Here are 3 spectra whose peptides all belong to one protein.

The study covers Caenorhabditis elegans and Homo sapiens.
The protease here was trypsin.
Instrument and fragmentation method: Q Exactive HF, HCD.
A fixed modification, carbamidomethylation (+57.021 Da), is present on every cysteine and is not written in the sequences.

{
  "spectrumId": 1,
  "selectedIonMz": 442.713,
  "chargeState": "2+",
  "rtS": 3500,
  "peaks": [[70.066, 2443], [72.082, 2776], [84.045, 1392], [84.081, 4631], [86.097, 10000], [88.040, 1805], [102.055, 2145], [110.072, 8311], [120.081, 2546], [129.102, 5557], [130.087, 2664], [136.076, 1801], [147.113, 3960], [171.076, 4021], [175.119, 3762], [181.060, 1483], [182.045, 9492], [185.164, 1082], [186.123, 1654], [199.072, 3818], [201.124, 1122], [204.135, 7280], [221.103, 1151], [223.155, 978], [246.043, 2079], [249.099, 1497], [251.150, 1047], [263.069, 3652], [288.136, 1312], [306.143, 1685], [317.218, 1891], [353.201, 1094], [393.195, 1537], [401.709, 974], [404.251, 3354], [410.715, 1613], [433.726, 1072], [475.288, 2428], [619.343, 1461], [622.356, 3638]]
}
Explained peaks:
y1 +K: 147.113
y2 +G: 204.135
y3 +L: 317.218
y4 +S: 404.251
y5 +A: 475.288
y6 +F: 622.356
b2 +DM(ox): 263.069
y1-H2O: 129.102
y1-NH3: 130.087
y2-H2O: 186.123
b2-CH4SO: 199.072
a1: 88.040
p-CH4SO(2+): 410.715
FAS-H2O internal: 288.136
FAS internal: 306.143
imm K-NH3: 84.081
imm L/I: 86.097
imm F: 120.081
Peptide call: DM(ox)FASLGK
Probability: 0.99

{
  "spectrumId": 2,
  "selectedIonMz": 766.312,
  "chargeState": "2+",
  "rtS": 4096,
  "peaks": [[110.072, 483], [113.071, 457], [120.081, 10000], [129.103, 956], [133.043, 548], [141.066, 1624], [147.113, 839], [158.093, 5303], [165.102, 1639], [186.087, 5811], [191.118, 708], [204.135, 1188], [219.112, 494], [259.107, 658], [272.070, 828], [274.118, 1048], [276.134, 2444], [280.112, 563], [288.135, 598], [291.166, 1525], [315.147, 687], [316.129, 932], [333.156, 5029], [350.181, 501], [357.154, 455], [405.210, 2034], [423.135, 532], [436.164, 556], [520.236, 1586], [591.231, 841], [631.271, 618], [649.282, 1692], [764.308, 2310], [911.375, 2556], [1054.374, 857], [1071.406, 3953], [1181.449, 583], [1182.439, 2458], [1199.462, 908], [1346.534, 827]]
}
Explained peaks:
y1 +K: 147.113
y2 +G: 204.135
y3 +S: 291.166
y4 +N: 405.210
y5 +D: 520.236
y6 +E: 649.282
y7 +D: 764.308
y8 +F: 911.375
y9 +C: 1071.406
y10 +Q: 1199.462
y11 +F: 1346.534
b2 +NA: 186.087
b3 +F: 333.156
y1-H2O: 129.103
y6-H2O: 631.271
y9-NH3: 1054.374
y10-H2O: 1181.449
y10-NH3: 1182.439
y10-H2O(2+): 591.231
b3-H2O: 315.147
b3-NH3: 316.129
a2: 158.093
AF-CO internal: 191.118
AF internal: 219.112
FQ internal: 276.134
CFD internal: 423.135
FQC internal: 436.164
imm F: 120.081
imm C(cam): 133.043
Peptide call: NAFQCFDEDNSGK
Probability: 0.99

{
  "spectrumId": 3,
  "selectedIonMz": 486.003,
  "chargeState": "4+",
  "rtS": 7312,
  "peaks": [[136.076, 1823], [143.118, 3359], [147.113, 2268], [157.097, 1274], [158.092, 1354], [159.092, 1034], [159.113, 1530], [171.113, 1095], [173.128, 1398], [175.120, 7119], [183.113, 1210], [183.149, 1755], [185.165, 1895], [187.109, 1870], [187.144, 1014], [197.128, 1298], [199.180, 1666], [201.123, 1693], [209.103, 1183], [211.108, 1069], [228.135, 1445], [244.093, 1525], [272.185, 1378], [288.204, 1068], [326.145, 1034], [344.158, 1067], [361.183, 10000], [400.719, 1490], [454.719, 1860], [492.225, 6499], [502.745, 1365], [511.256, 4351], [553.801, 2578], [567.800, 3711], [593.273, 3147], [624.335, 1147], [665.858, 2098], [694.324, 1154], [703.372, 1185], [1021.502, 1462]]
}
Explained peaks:
y1 +R: 175.120
y3 +GE: 361.183
y4 +M: 492.225
y5 +T: 593.273
y6 +T: 694.324
b2 +LN: 228.135
b8: 1021.502
b8(2+): 511.256
b9(2+) +L: 567.800
b10(2+) +L: 624.335
y1-NH3: 158.092
y3-NH3: 344.158
b2-NH3: 211.108
b8-NH3(2+): 502.745
b11-H2O(2+): 665.858
NE internal: 244.093
Peptide call: LNEEHLRELLTTMGER
Probability: 0.99

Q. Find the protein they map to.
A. Myosin regulatory light chain (mlc-4, Q09510, Caenorhabditis elegans).

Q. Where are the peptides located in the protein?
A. DMFASLGK (54-61), NAFQCFDEDNSGK (105-117), LNEEHLRELLTTMGER (118-133).

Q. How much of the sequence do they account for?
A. 22% (37 of 172 residues).